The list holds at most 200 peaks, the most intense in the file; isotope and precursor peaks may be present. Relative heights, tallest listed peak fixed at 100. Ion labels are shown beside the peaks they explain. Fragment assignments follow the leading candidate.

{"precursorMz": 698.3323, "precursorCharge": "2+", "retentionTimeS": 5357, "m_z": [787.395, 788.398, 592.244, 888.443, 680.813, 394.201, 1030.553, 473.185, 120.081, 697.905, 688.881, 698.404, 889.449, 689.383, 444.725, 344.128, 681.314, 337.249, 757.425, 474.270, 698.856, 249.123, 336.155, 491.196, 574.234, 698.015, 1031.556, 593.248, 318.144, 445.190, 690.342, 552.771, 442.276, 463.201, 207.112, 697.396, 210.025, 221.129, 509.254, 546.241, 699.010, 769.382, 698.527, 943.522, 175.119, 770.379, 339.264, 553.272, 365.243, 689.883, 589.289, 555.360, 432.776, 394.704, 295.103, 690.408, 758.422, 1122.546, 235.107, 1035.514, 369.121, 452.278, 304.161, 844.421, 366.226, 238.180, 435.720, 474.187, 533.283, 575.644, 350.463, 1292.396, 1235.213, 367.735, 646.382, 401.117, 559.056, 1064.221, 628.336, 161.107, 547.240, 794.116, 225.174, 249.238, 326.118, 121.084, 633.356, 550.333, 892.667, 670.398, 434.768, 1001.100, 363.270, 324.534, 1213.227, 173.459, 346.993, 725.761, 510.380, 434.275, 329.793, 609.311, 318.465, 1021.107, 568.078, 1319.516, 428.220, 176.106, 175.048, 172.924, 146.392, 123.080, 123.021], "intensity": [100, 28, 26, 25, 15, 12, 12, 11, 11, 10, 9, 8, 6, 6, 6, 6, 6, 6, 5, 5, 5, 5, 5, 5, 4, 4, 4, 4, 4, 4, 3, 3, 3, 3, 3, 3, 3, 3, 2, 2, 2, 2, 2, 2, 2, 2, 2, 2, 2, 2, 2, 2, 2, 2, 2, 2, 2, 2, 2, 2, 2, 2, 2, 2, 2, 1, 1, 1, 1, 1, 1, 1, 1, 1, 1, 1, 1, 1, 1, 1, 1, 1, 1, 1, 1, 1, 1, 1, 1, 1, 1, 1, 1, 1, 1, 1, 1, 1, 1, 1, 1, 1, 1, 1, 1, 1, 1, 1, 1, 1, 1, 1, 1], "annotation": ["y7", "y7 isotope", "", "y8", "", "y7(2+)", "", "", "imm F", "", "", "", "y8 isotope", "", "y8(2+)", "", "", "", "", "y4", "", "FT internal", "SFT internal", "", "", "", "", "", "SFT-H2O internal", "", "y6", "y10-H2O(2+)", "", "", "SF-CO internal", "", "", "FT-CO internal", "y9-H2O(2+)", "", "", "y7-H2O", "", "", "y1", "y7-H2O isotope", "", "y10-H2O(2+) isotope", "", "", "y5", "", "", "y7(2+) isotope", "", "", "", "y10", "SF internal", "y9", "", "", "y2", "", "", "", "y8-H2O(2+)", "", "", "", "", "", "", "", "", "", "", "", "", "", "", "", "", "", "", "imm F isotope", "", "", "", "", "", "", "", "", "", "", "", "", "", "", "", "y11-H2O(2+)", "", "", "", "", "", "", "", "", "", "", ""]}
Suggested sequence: C[+57.0215]LSFTPTDGLER
Chance of being right: 99%
Mods: carbamidomethylation on C1; Error: +0.0 ppm; Matched intensity: 50%; Backbone bonds with an ion: 9 of 11; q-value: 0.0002; Precursor neutral mass: 1394.650 Da

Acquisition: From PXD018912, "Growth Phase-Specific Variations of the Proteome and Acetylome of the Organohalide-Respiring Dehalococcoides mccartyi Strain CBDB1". This sample is of Dehalococcoides mccartyi CBDB1 origin. Experimental condition: strain: CBDB1; material: cells; medium: carbonate-buffered synthetic medium with acetate, hydrogen and 1,2,3-trichlorobenzene. Digested with trypsin.